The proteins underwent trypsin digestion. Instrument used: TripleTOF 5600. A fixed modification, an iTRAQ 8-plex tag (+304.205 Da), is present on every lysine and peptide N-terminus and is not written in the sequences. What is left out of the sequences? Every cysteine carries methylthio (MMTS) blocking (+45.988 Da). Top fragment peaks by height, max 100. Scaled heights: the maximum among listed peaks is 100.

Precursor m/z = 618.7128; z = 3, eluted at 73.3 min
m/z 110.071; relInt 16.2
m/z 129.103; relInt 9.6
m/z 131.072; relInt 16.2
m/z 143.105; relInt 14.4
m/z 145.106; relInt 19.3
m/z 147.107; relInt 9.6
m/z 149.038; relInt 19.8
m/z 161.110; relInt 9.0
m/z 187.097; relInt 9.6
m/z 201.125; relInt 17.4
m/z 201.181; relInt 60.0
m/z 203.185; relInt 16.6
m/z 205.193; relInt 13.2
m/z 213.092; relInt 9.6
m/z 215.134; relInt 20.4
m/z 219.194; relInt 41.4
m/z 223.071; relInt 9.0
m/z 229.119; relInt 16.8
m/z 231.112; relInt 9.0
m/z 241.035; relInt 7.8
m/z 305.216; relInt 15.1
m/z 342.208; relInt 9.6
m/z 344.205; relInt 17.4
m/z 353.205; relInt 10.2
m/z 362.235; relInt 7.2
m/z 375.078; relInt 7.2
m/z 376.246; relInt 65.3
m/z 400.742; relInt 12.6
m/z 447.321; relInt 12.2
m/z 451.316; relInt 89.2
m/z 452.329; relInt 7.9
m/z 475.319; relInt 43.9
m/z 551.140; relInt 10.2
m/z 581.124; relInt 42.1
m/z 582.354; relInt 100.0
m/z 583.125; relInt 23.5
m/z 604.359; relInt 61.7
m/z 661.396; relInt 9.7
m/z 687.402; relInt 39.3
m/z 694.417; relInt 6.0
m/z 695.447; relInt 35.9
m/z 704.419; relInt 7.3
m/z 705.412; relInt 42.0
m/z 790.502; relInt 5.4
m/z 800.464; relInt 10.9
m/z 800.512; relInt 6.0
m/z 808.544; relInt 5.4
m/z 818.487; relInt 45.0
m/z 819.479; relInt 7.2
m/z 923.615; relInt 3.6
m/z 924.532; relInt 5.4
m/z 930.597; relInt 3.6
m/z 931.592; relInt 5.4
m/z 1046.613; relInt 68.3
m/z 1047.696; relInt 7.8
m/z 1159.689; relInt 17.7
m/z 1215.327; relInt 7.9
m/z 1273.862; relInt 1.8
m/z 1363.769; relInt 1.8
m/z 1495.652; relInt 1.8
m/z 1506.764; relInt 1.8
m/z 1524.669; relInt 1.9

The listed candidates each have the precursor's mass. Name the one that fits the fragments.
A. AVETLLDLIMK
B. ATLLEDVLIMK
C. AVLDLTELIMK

Choice A, AVETLLDLIMK.

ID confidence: very high
Ion assignments: 201.125 [internal VE-CO] | 229.119 [internal VE] | 376.246 [b1] | 447.321 [a2] | 451.316 [y1] | 475.319 [b2] | 582.354 [y2] | 604.359 [b3] | 687.402 [b4-H2O] | 695.447 [y3] | 705.412 [b4] | 790.502 [a5] | 818.487 [b5] | 931.592 [b6] | 1046.613 [b7] | 1159.689 [b8]